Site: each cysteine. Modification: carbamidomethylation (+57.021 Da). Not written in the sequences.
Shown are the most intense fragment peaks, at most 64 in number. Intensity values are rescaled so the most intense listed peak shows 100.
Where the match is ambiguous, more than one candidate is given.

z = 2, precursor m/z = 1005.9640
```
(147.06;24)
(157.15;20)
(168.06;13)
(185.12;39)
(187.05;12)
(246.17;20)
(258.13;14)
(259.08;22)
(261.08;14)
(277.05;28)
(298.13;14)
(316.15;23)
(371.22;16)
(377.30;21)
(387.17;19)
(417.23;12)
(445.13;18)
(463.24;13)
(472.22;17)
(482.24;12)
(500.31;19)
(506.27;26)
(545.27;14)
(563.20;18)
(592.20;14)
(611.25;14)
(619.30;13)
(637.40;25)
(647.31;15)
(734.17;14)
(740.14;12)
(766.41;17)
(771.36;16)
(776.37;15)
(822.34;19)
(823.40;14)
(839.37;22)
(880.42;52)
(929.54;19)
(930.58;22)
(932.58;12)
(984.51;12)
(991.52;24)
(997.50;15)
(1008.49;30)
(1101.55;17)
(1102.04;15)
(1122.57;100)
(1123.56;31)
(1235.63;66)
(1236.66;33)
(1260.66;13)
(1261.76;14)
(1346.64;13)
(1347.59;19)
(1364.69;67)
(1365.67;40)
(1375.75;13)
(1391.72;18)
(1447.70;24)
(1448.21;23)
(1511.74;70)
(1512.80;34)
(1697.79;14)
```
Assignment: LAEGEFELNQNEMEMVK 99%
Elemental formula: C85H135N21O31S2
Monoisotopic mass: 2009.9074 Da
Matched intensity: 60%
Cleavages seen: 15 of 16
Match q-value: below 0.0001
Source protein: Endonuclease GajA/Old nuclease/RecF-like AAA domain-containing protein (Nmar_1398, A9A3N2)
Residues: 71-87
Observed mass: 2009.913 Da
Order not shown by the fragments: L1-A2
Labelled peaks: 147.06 [y1] | 157.15 [a2] | 185.12 [b2] | 246.17 [y2] | 371.22 [b4] | 377.30 [y3] | 472.22 [a5] | 482.24 [b5-H2O] | 500.31 [b5] | 506.27 [y4] | 619.30 [y5-H2O or a6] | 637.40 [y5] | 647.31 [b6] | 766.41 [y6] | 776.37 [b7] | 880.42 [y7] | 991.52 [y8-NH3] | 1008.49 [y8] | 1122.57 [y9] | 1123.56 [y9 isotope] | 1235.63 [y10] | 1236.66 [y10 isotope] | 1346.64 [y11-H2O or a12] | 1364.69 [y11] | 1365.67 [y11 isotope] | 1511.74 [y12] | 1512.80 [y12 isotope] | 1697.79 [y14]

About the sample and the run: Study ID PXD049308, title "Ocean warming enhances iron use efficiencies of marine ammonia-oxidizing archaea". The sample was prepared from Nitrosopumilus maritimus SCM1. The sample: strain: SCM1; material: whole cells; medium: trace metal clean medium with 1 mM ammonia. Enzyme used for proteolysis: trypsin. Acquisition instrument: Orbitrap Fusion. Fragment tolerance: 0.5 m/z.